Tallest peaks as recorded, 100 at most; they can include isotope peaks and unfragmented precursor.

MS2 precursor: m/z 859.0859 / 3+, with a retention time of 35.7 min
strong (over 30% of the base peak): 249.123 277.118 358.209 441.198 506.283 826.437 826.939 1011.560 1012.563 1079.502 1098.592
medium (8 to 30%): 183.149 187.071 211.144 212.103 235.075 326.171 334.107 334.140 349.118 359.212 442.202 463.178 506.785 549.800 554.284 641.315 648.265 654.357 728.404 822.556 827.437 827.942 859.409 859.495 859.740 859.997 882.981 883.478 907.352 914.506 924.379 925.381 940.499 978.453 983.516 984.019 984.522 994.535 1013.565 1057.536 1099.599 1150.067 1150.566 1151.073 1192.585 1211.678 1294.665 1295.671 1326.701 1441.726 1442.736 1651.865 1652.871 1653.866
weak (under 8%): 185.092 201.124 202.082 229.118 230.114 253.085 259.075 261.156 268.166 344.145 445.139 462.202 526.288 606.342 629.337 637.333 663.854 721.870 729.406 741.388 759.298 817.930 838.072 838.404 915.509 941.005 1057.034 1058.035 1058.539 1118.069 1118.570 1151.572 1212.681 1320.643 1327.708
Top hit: FEGEM[Oxidation]SNLPIDDLSPSVVRDPNK
Estimated confidence: 0.99
Mods: oxidation on M5; Error: +3.4 ppm; Matched intensity: 83%; Bonds covered: 16 of 22; Residues the ladder does not order: F1-E2, S6-N7, P9-I10, S16-V17, R19-D20, N22-K23
Identified fragments:
- internal-LP-CO, 183.15
- internal-SP, 185.09
- internal-EG, 187.07
- internal-LS, 201.12
- internal-SN, 202.08
- internal-LP, 211.14
- internal-PN, 212.10
- internal-ID, 229.12
- internal-M[Oxidation]S, 235.08
- a2, 249.12
- y2, 261.16
- b2, 277.12
- internal-PID, 326.17
- internal-GEM[Oxidation], 334.11
- b3, 334.14
- internal-IDD, 344.15
- internal-M[Oxidation]SN, 349.12
- y3, 358.21
- y3 M+1, 359.21
- internal-PIDD, 441.20
- internal-PIDD M+1, 442.20
- internal-M[Oxidation]SNL, 462.20
- b4, 463.18
- y9²⁺, 506.28
- y9²⁺ M+1, 506.79
- y10²⁺, 549.80
- internal-PIDDL, 554.28
- y11²⁺, 606.34
- y5, 629.34
- internal-PIDDLS, 641.32
- internal-PSVVRD, 654.36
- y12²⁺, 663.85
- y6, 728.40
- y6 M+1, 729.41
- y15-NH3²⁺, 817.93
- y15²⁺, 826.44
- y15²⁺ M+1, 826.94
- y15²⁺ M+2, 827.44
- y15²⁺ M+3, 827.94
- y16²⁺, 882.98
- y16²⁺ M+1, 883.48
- b8-NH3, 907.35
- y8, 914.51
- y8 M+1, 915.51
- b8, 924.38
- b8 M+1, 925.38
- y18²⁺, 983.52
- y18²⁺ M+1, 984.02
- y18²⁺ M+2, 984.52
- y9-NH3, 994.54
- y9, 1011.56
- y9 M+1, 1012.56
- y9 M+2, 1013.57
- y19²⁺, 1057.03
- y19²⁺ M+1, 1057.54
- y19²⁺ M+2, 1058.04
- y19²⁺ M+3, 1058.54
- y10, 1098.59
- y10 M+1, 1099.60
- y21-CH4SO²⁺, 1118.07
- y21-CH4SO²⁺ M+1, 1118.57
- y21²⁺, 1150.07
- y21²⁺ M+1, 1150.57
- y21²⁺ M+2, 1151.07
- y21²⁺ M+3, 1151.57
- y11, 1211.68
- y11 M+1, 1212.68
- y12, 1326.70
- y12 M+1, 1327.71
- y13, 1441.73
- y13 M+1, 1442.74
- y15, 1651.87
- y15 M+1, 1652.87
- y15 M+2, 1653.87

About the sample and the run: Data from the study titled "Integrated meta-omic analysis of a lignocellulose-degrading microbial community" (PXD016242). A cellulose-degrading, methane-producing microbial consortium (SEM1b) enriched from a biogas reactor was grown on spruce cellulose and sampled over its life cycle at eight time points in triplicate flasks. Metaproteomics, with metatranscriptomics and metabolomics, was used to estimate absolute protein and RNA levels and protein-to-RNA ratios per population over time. The sample: organism: SEM1b microbial consortium (Ruminiclostridium thermocellum, Coprothermobacter proteolyticus, Methanothermobacter thermautotrophicus and others); material: cells from culture; medium: spruce cellulose medium; time: 38 h. Digested with trypsin. Spectra were acquired by HCD fragmentation; the instrument was Q Exactive.